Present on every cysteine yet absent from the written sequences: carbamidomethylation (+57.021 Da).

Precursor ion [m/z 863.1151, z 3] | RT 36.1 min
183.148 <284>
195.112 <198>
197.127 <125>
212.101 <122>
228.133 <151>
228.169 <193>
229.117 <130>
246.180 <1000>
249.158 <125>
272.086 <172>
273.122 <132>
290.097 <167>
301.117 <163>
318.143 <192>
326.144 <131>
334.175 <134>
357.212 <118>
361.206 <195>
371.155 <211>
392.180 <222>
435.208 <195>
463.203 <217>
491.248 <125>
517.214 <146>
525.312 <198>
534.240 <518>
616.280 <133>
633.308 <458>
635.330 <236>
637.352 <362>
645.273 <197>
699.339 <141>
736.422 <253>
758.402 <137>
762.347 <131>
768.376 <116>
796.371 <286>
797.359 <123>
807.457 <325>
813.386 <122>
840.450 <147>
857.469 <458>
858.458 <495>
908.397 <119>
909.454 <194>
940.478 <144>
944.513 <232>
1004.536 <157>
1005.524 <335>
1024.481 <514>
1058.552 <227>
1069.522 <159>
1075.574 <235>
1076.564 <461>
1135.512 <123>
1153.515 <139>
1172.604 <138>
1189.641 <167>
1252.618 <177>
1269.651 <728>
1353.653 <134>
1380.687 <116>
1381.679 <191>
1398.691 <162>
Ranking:
1. KVQ(deam)LSDSVFAIEPNNHAVYLDVK (0.95)
Theoretical neutral mass: 2586.3330 Da
Precursor mass error: -3.7 ppm
Intensity explained: 60%
Bond coverage: 15 of 22
Organism: Flavobacterium johnsoniae
Measured neutral mass: 2586.323 Da
Order not shown by the fragments: K1-V2, L4-V8, Y19-L20, V22-K23
Annotation:
183.148 <284> <?>
195.112 <198> <?>
197.127 <125> <?>
212.101 <122> <PN internal>
228.133 <151> <?>
228.169 <193> <b(2)>
229.117 <130> <VQ(deam) internal>
246.180 <1000> <y(2)>
249.158 <125> <?>
272.086 <172> <SDS-H2O internal>
273.122 <132> <?>
290.097 <167> <SDS internal>
301.117 <163> <?>
318.143 <192> <?>
326.144 <131> <PNN internal>
334.175 <134> <SVF internal>
357.212 <118> <b(3)>
361.206 <195> <y(3)>
371.155 <211> <?>
392.180 <222> <YLD internal>
435.208 <195> <?>
463.203 <217> <PNNH internal>
491.248 <125> <VYLD internal>
517.214 <146> <?>
525.312 <198> <?>
534.240 <518> <PNNHA internal>
616.280 <133> <?>
633.308 <458> <PNNHAV internal>
635.330 <236> <y(11)++>
637.352 <362> <y(5)>
645.273 <197> <?>
699.339 <141> <?>
736.422 <253> <y(6)>
758.402 <137> <?>
762.347 <131> <?>
768.376 <116> <?>
796.371 <286> <?>
797.359 <123> <?>
807.457 <325> <y(7)>
813.386 <122> <?>
840.450 <147> <b(8)-H2O>
857.469 <458> <?>
858.458 <495> <b(8)>
908.397 <119> <?>
909.454 <194> <?>
940.478 <144> <?>
944.513 <232> <y(8)>
1004.536 <157> <?>
1005.524 <335> <b(9)>
1024.481 <514> <?>
1058.552 <227> <y(9)>
1069.522 <159> <?>
1075.574 <235> <?>
1076.564 <461> <b(10)>
1135.512 <123> <?>
1153.515 <139> <?>
1172.604 <138> <y(10)>
1189.641 <167> <b(11)>
1252.618 <177> <y(11)-NH3>
1269.651 <728> <y(11)>
1353.653 <134> <?>
1380.687 <116> <y(12)-H2O>
1381.679 <191> <y(12)-NH3>
1398.691 <162> <y(12)>

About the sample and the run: The origin of the sample is Flavobacterium johnsoniae UW101. Enzymatic digestion was performed using trypsin. Spectra from Orbitrap Fusion Lumos.